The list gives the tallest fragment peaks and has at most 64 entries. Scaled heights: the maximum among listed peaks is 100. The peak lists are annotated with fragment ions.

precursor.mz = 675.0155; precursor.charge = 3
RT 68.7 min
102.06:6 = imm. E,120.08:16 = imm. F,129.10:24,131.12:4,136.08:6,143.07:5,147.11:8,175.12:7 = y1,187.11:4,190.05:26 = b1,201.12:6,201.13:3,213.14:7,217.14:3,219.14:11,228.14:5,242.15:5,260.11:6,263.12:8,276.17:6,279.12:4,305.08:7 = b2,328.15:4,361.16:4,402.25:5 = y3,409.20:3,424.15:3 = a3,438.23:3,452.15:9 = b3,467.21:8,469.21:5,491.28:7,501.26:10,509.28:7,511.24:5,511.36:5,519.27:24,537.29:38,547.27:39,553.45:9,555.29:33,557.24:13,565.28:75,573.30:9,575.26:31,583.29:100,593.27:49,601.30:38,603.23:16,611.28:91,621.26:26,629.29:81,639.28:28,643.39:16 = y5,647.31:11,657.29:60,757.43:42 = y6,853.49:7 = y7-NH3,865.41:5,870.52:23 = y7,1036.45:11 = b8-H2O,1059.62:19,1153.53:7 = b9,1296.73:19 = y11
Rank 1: [+42.0106]-M[+15.9949]DFFKPETVLNLQNIR
Match probability: 0.99
Mods: acetylation on the N-terminus and oxidation on M1; Molecular formula: C91H143N23O27S; Error: +0.1 ppm; Share of listed intensity explained: 17%; Cleavages seen: 9 of 15; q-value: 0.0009; Observed mass: 2022.025 Da

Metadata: Cleavage enzyme: trypsin.